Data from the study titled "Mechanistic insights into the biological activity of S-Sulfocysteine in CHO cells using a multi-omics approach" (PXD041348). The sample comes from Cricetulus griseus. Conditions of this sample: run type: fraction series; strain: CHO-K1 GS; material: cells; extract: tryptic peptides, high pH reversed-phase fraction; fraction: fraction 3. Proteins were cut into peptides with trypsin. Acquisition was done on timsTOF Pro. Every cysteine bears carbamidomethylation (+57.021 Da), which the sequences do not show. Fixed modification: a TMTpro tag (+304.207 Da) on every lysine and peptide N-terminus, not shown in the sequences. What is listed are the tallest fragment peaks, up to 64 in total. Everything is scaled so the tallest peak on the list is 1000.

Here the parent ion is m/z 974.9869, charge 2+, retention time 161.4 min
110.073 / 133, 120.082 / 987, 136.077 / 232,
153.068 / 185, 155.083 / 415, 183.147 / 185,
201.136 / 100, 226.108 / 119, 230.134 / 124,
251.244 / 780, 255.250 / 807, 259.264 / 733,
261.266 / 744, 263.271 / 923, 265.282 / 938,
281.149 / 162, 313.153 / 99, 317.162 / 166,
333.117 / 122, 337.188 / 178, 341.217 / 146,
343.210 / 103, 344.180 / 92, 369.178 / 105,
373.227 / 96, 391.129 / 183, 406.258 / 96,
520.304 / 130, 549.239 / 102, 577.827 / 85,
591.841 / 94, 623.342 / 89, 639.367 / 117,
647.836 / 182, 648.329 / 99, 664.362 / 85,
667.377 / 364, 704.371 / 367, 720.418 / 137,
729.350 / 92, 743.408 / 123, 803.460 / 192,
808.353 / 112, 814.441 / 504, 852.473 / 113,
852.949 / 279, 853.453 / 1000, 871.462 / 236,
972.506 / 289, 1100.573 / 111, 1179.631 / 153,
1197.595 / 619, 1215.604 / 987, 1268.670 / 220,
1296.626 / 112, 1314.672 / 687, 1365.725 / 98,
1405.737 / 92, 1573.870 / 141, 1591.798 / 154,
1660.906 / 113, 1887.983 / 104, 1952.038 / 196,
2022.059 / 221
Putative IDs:
1. TNFFGTQDVCTELL	almost certain
Theoretical neutral mass: 1947.9573 Da
Precursor error: +1.0 ppm
Matched intensity: 36%
Bond coverage: 9 of 13
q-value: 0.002
Observed mass: 1947.959 Da
Specificity: one end was not made by the enzyme
Residues the ladder does not order: C10-L14
Annotated peaks:
110.073 / 133 ?, 120.082 / 987 immonium F, 136.077 / 232 ?,
153.068 / 185 ?, 155.083 / 415 ?, 183.147 / 185 ?,
201.136 / 100 ?, 226.108 / 119 ?, 230.134 / 124 ?,
251.244 / 780 ?, 255.250 / 807 ?, 259.264 / 733 ?,
261.266 / 744 ?, 263.271 / 923 ?, 265.282 / 938 ?,
281.149 / 162 ?, 313.153 / 99 ?, 317.162 / 166 ?,
333.117 / 122 ?, 337.188 / 178 ?, 341.217 / 146 ?,
343.210 / 103 ?, 344.180 / 92 TEL internal, 369.178 / 105 ?,
373.227 / 96 ?, 391.129 / 183 CTE internal, 406.258 / 96 b1,
520.304 / 130 b2, 549.239 / 102 ?, 577.827 / 85 ?,
591.841 / 94 ?, 623.342 / 89 ?, 639.367 / 117 a3,
647.836 / 182 ?, 648.329 / 99 ?, 664.362 / 85 ?,
667.377 / 364 b3, 704.371 / 367 ?, 720.418 / 137 ?,
729.350 / 92 ?, 743.408 / 123 ?, 803.460 / 192 ?,
808.353 / 112 ?, 814.441 / 504 b4, 852.473 / 113 ?,
852.949 / 279 ?, 853.453 / 1000 b5-H2O, 871.462 / 236 b5,
972.506 / 289 b6, 1100.573 / 111 b7, 1179.631 / 153 ?,
1197.595 / 619 b8-H2O, 1215.604 / 987 b8, 1268.670 / 220 ?,
1296.626 / 112 ?, 1314.672 / 687 b9, 1365.725 / 98 ?,
1405.737 / 92 ?, 1573.870 / 141 ?, 1591.798 / 154 ?,
1660.906 / 113 ?, 1887.983 / 104 ?, 1952.038 / 196 ?,
2022.059 / 221 ?